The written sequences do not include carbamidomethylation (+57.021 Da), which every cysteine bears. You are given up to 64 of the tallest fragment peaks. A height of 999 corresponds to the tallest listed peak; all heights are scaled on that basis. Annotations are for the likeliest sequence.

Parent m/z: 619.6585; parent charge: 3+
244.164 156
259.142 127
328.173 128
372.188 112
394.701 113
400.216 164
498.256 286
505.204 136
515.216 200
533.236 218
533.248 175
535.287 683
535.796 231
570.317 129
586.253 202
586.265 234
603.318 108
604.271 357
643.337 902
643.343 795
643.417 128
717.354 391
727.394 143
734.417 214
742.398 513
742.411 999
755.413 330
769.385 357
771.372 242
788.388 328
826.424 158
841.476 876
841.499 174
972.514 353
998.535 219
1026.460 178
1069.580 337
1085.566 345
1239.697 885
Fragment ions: {"y2+ +PK": 244.164, "y6+": 643.343, "y7+ +V": 742.411, "y8+ +V": 841.476, "y9+ +M": 972.514, "y10+ +P": 1069.580, "y10++": 535.287, "b4+": 533.236, "b5+ +A": 604.271, "b6+ +I": 717.354, "b7+ +A": 788.388, "b4-H2O+": 515.216, "b5-H2O+": 586.265, "b7-NH3+": 771.372, "NTAI internal": 400.216}
Putative peptide: W[Dioxidation]VNTAIAPMVVGDNLPK
Confidence: fairly confident
Mods: dioxidation on W1
Molecular formula: C83H133N21O25S
Mass error: +1.9 ppm
Intensity explained: 50%
Cleavages seen: 9 of 16
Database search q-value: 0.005
Source protein: Uncharacterized protein (A0A6M4B9K2)
Protein positions: 57-73

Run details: The enzyme used for digestion was trypsin. Source instrument: timsTOF HT.